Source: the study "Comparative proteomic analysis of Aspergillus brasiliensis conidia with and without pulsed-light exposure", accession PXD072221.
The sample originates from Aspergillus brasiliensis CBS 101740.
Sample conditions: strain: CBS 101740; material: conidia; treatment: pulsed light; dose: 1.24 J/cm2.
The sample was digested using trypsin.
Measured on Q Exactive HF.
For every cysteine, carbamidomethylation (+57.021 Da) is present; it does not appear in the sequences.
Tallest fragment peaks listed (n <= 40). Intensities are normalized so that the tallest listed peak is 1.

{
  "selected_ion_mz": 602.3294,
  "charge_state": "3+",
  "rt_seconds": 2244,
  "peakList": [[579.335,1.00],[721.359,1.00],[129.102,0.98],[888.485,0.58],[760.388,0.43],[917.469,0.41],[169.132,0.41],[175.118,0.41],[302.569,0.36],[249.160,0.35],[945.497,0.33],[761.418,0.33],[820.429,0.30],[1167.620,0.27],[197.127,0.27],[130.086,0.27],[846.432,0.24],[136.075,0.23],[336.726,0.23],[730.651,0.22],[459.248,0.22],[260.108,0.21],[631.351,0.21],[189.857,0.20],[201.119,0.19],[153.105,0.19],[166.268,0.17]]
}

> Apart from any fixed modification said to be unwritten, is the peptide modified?
No modifications to list.

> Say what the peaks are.
175.12 = y(1); 201.12 = a(2); 459.25 = y(8) 2+; 631.35 = b(5); 721.36 = y(6); 760.39 = b(6); 820.43 = y(7); 846.43 = y(14) 2+; 888.49 = b(7); 917.47 = y(8)

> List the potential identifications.
  IDRFVEKPVEFVGNR, 99%

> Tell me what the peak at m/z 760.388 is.
For m/z 760.388, the assignment is b(6): the first 6 residues (IDRFVE), charge 1+.

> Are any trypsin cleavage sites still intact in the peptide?
Yes, 1: after R3.